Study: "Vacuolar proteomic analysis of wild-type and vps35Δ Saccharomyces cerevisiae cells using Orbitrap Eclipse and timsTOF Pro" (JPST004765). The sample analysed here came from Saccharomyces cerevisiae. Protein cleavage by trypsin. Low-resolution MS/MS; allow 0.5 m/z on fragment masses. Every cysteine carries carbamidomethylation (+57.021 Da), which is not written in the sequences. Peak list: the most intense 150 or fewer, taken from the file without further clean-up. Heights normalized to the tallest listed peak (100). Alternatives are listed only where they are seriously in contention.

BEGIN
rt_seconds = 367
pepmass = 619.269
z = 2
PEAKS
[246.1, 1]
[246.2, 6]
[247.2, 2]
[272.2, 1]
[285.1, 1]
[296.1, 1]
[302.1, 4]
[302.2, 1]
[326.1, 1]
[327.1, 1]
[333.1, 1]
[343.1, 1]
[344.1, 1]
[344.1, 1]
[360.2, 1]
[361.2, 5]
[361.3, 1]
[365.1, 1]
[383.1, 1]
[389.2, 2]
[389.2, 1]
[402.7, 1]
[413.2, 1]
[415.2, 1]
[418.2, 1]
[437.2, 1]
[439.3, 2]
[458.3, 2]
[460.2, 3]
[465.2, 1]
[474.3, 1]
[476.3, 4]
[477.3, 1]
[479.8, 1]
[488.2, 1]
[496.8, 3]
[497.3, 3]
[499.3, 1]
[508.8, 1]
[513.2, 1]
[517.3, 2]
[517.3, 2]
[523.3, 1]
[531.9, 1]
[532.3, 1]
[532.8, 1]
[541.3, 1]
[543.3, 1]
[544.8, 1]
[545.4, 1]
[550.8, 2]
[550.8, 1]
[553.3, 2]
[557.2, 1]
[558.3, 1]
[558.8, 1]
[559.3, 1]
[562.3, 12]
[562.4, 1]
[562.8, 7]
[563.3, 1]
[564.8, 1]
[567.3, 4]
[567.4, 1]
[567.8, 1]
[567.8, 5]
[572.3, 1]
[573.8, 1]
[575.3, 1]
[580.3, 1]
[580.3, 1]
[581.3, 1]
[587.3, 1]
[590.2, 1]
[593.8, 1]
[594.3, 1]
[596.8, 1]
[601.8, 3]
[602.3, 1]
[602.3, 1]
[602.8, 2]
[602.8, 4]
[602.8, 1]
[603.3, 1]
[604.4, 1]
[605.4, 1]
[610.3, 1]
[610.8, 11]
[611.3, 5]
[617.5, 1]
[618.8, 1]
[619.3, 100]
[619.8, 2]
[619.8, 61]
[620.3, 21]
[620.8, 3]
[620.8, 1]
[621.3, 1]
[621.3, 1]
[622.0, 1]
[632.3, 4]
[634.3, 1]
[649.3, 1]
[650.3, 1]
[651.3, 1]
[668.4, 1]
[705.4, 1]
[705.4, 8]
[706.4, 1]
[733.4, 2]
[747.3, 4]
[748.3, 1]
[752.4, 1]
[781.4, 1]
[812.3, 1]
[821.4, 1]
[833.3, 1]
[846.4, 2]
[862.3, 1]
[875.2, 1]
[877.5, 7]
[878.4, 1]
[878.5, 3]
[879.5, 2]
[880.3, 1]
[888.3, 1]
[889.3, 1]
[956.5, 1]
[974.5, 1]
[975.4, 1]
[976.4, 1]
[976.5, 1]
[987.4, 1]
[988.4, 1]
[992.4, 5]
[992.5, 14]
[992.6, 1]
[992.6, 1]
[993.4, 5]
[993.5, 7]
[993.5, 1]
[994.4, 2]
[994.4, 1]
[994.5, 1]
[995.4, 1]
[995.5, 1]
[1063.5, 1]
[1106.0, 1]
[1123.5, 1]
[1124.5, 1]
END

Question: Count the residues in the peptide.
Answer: 11 amino acid residues.

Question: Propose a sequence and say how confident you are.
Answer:
  NMDGDTKDDVK (prob. 0.99)

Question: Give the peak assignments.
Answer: y2 246.2; a3 333.1; b3-H2O 343.1; y3 361.3; b4 418.2; y4-H2O 458.3; y4 476.3; y4 iso1 477.3; y10++ 562.3; y5-NH3 587.3; y5 604.4; b6 634.3; y6 705.4; y6 iso1 706.4; y8 877.5; y8 iso1 878.4; y9 992.5; y10 1123.5; y10 iso1 1124.5

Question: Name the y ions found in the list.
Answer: y2, y3, y4, y5, y6, y8, y9 and y10.

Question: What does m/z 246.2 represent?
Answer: That's y2 at m/z 246.2, in other words the last 2 residues (VK), charge 1+.